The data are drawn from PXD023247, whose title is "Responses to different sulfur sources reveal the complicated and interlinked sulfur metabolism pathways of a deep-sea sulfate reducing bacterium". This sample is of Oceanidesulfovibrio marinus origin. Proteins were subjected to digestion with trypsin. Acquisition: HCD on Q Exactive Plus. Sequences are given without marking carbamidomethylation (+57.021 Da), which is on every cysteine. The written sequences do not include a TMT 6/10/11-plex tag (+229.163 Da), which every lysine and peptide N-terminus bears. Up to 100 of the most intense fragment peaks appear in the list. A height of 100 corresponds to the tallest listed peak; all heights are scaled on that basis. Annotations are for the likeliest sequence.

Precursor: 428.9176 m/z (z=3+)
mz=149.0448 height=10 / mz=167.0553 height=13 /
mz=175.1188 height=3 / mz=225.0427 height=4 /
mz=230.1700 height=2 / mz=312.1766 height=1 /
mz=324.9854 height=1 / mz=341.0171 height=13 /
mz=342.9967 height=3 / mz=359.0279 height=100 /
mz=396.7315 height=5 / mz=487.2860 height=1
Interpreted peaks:
* 175.1188 = y1
* 312.1766 = y2
* 487.2860 = b6^2
* 230.1700 = intact tag
Top hit: IFTRPEHR (confidence 0.65)
Precursor neutral mass: 1283.731 Da